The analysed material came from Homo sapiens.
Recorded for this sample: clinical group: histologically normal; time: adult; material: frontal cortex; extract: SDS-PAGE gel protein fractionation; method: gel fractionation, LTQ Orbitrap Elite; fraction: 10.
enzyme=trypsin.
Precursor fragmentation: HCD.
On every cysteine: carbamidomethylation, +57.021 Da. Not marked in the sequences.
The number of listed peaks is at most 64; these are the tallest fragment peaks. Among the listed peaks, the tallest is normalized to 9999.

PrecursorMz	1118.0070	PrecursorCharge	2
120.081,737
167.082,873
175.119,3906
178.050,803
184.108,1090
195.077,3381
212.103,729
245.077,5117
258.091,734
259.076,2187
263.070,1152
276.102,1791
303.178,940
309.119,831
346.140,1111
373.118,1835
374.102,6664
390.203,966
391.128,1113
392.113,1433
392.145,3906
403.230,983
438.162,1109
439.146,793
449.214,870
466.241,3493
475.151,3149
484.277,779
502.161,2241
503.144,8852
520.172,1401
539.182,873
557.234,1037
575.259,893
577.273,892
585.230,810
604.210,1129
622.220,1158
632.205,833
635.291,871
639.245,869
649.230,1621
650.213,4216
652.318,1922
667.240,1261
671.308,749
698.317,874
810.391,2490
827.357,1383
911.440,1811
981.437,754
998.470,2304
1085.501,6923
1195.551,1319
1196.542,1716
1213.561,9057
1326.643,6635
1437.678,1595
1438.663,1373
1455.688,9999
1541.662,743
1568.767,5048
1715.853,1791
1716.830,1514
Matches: {"QM[Oxidation]DEFIEIQSSTGTWYQR": "confident"}
Mods: oxidation on M2; Calculated mass: 2233.9950 Da; Mass error: +2.0 ppm; Matched intensity: 82%; Protein: Synaptic vesicle glycoprotein 2B (SV2B, Q7L1I2); Residues: 345-362; Precursor neutral mass: 2233.999 Da; Order not fixed by the main ion series: Q1-M2, G13-T14
Matched peaks:
* 175.119 = y1
* 303.178 = y2
* 466.241 = y3
* 652.318 = y4
* 810.391 = y6
* 911.440 = y7
* 998.470 = y8
* 1085.501 = y9
* 1213.561 = y10
* 1326.643 = y11
* 1455.688 = y12
* 1568.767 = y13
* 1715.853 = y14
* 276.102 = b2
* 391.128 = b3
* 520.172 = b4
* 667.240 = b5
* 449.214 = y3-NH3
* 635.291 = y4-NH3
* 981.437 = y8-NH3
* 1195.551 = y10-H2O
* 1196.542 = y10-NH3
* 1437.678 = y12-H2O
* 1438.663 = y12-NH3
* 212.103 = b2-CH4SO
* 258.091 = b2-H2O
* 259.076 = b2-NH3
* 373.118 = b3-H2O
* 374.102 = b3-NH3
* 502.161 = b4-H2O
* 503.144 = b4-NH3
* 649.230 = b5-H2O
* 650.213 = b5-NH3
* 639.245 = a5
* 245.077 = int. DE
* 263.070 = int. M[Oxidation]D
* 390.203 = int. EFI
* 392.113 = int. M[Oxidation]DE
* 392.145 = int. DEF
* 484.277 = int. IEIQ
* 539.182 = int. M[Oxidation]DEF
* 120.081 = F immonium